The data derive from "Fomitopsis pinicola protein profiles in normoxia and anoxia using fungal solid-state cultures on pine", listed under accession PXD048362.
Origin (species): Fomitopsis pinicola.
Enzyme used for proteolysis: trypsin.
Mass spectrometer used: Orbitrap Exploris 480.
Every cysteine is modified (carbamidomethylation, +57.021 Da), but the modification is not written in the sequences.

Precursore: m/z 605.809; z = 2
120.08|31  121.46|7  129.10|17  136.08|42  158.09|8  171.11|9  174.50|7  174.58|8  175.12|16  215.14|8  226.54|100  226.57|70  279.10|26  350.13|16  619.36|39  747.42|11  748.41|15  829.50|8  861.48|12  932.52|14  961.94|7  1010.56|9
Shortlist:
#1 YDALEPFISR (almost certain)
Modified residues: none | Formula: C56H83N13O17 | Matched intensity: 46% | Bond coverage: 5 of 9 | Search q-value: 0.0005 | Specificity: one end was not made by the enzyme | Order not shown by the fragments: Y1-D2, P6-S9
Peak identities:
175.12,y1
619.36,y5
748.41,y6
861.48,y7
932.52,y8
279.10,b2
350.13,b3
158.09,y1-NH3
120.08,imm. F
136.08,imm. Y